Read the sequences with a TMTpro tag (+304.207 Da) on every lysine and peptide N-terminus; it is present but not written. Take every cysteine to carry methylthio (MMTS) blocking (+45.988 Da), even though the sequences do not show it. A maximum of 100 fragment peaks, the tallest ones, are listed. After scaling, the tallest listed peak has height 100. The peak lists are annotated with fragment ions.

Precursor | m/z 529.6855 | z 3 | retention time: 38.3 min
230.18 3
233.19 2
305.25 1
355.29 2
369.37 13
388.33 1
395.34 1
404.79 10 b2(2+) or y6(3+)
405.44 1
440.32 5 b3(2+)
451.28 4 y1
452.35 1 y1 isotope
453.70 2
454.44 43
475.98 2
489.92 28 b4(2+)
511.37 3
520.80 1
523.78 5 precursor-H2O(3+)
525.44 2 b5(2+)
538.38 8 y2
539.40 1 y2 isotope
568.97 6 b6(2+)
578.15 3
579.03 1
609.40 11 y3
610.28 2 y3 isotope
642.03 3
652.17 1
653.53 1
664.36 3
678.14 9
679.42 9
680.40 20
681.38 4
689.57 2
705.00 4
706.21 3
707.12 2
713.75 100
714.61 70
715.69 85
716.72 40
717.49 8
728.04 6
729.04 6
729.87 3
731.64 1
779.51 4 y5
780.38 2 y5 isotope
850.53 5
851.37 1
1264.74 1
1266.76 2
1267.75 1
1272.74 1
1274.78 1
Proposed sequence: AKAVASK
Estimated confidence: fairly high
Competing matches: none found
Modified residues: only the fixed ones | Molecular formula: C53[13C]21H130N12[15N]6O18 | Mass error: +0.6 ppm | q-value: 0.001 | Protein's organism: Homo sapiens | Stretches of unproven order: A1-K2

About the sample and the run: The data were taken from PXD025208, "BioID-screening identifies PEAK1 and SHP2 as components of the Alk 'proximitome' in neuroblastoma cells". This one is from Homo sapiens. Recorded for this sample: strain: neuroblastoma cell line expressing inducible ALK-BirA*; material: cells; extract: streptavidin pull-down of biotinylated proteins. The proteins underwent trypsin digestion. Fragmentation: CID; instrument: Orbitrap Fusion Lumos. Fragment m/z values are accurate only to about 0.5.